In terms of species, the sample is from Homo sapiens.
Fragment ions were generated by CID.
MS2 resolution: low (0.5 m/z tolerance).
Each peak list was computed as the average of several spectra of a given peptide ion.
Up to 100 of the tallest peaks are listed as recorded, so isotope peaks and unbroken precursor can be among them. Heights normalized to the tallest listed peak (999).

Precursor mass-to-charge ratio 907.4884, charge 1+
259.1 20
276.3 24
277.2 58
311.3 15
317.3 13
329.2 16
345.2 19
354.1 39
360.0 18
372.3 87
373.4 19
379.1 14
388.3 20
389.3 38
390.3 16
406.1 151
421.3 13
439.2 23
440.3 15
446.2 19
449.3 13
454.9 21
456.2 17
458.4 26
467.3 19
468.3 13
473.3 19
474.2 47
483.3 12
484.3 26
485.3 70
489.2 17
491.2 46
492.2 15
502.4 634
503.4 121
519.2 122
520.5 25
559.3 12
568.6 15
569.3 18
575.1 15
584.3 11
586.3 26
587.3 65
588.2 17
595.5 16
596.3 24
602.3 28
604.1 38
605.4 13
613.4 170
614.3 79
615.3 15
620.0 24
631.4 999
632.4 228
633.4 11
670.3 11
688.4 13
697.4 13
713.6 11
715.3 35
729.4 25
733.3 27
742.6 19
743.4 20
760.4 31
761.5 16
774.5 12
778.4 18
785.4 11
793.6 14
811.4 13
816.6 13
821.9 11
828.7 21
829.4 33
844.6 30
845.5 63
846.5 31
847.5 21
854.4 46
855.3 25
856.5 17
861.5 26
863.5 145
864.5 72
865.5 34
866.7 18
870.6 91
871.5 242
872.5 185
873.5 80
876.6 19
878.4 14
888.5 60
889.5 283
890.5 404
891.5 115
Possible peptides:
1. FEEILTR | 99%
Chemical formula: C41H66N10O13
Calculated mass: 906.4811 Da
Explained intensity: 50%
Bonds covered: 3 of 6
Source protein: Creatine kinase M-type (CKM, P06732)
Organism: Homo sapiens
Peaks accounted for: 372.3 y3-17, 373.4 y3-17+i, 406.1 b3, 502.4 y4, 503.4 y4+i, 519.2 b4, 613.4 y5-18, 614.3 y5-18+i, 631.4 y5, 889.5 prec-18, 890.5 prec-17